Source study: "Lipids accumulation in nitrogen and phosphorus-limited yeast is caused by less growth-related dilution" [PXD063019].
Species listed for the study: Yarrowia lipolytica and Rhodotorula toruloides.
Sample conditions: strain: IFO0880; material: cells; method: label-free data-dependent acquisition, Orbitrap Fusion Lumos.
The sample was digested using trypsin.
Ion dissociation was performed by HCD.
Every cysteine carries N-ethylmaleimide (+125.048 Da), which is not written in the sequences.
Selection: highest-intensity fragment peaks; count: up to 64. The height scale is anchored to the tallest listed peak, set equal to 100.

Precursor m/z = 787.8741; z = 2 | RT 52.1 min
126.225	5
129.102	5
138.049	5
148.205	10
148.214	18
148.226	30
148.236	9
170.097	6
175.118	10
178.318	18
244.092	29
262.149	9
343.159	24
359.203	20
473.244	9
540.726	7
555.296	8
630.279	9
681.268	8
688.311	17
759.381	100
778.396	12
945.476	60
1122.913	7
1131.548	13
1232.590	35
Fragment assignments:
m/z 945.476: y9
m/z 1232.590: y12
m/z 244.092: b2
m/z 343.159: b3
m/z 359.203: y3
m/z 1131.548: y11
m/z 175.118: y1
m/z 473.244: y9++
m/z 630.279: b6
m/z 262.149: y2
Match: NEVTGEPGIGFDPSR
P(correct): 99%
Monoisotopic mass: 1573.7372 Da | Precursor error: -2.3 ppm | Share of listed intensity explained: 45% | Protein match: Uncharacterized protein (FGENESH: predicted gene_2.80, A0A0K3C961) | Residues: 32-46 | Protein's organism: Rhodotorula toruloides | Residues the ladder does not order: N1-E2, G5-E6, P7-D12